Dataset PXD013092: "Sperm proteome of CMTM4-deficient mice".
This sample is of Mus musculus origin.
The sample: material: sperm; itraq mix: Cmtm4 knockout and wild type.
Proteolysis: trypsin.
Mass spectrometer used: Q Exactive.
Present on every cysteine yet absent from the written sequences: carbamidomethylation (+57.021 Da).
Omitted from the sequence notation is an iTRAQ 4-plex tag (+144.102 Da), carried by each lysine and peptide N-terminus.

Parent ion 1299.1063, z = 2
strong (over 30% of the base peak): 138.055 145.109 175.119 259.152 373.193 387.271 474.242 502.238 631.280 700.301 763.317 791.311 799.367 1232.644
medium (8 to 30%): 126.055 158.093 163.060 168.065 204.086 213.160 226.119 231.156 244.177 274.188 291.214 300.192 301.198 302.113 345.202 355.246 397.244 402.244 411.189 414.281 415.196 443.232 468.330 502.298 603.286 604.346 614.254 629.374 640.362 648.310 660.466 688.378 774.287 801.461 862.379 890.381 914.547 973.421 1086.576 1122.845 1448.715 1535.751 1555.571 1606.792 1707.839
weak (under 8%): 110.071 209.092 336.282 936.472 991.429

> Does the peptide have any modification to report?
No, none.

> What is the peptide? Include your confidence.
1. NNEECVTASTDGTCIIWDLVR, 99%

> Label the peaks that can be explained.
| m/z | ion |
|---|---|
| 175.119 | y1 |
| 274.188 | y2 |
| 387.271 | y3 |
| 502.298 | y4 |
| 688.378 | y5 |
| 801.461 | y6 |
| 914.547 | y7 |
| 1232.644 | y10 |
| 1448.715 | y12 |
| 1535.751 | y13 |
| 1606.792 | y14 |
| 1707.839 | y15 |
| 259.152 | b1 |
| 373.193 | b2 |
| 502.238 | b3 |
| 631.280 | b4 |
| 791.311 | b5 |
| 890.381 | b6 |
| 991.429 | b7 |
| 158.093 | y1-NH3 |
| 614.254 | b4-NH3 |
| 774.287 | b5-NH3 |
| 973.421 | b7-H2O |
| 231.156 | a1 |
| 345.202 | a2 |
| 474.242 | a3 |
| 603.286 | a4 |
| 763.317 | a5 |
| 862.379 | a6 |
| 213.160 | int. LV |
| 302.113 | int. WD |
| 415.196 | int. IWD |
| 145.109 | cleaved tag |

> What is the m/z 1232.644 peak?
The ion observed at m/z 1232.644 is y10. It represents the last 10 residues (GTCIIWDLVR), charge 1+.

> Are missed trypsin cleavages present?
No, none.

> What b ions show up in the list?
b1, b2, b3, b4, b5, b6 and b7.